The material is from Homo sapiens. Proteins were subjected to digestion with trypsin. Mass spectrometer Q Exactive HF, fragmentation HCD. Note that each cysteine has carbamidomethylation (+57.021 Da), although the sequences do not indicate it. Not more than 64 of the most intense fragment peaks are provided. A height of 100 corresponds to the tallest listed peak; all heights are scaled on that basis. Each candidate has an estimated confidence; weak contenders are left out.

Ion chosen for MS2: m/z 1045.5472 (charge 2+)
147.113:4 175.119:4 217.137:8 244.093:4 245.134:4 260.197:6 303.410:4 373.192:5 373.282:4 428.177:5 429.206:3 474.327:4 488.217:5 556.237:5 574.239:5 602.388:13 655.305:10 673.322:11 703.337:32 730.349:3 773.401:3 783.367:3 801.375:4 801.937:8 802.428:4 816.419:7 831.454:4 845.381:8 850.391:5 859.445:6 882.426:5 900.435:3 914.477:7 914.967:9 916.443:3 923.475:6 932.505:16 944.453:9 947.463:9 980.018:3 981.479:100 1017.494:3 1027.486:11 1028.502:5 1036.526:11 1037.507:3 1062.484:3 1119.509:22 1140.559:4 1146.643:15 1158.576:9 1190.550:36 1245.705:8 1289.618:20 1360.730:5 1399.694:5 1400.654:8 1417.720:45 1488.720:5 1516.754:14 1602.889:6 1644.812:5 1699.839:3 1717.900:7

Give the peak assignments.
147.113 is y1 +K, 260.197 is y2 +L, 373.282 is y3 +I, 474.327 is y4 +T, 602.388 is y6 +GA, 831.454 is y8 +ND, 932.505 is y9 +T, 1146.643 is y11 +TI, 1245.705 is y12 +V, 1360.730 is y13 +D, 1602.889 is y16 +GKG, 801.937 is y16++, 1717.900 is y17 +D, 859.445 is y17++, 923.475 is y18++ +Q, 980.018 is y19++ +I, 245.134 is b2 +MI, 373.192 is b3 +Q, 488.217 is b4 +D, 673.322 is b6 +GK, 730.349 is b7 +G, 845.381 is b8 +D, 944.453 is b9 +V, 1158.576 is b11 +TI, 1488.720 is b14 +TND, 914.477 is y9-H2O, 914.967 is y18-NH3++, 1027.486 is b10-H2O, 1140.559 is b11-H2O, 850.391 is b17-H2O++, 217.137 is a2, 1036.526 is parent-H2O++, 244.093 is internal-DGA, 429.206 is internal-QDGK

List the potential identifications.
{"MIQDGKGDVTITNDGATILK": 0.99}

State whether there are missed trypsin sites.
Number missed: 1, directly after K6.

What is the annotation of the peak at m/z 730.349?
The peak at m/z 730.349 belongs to b7, i.e. the first 7 residues (MIQDGKG), charge 1+.

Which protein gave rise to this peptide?
T-complex protein 1 subunit delta (CCT4, P50991), residues 60 to 79.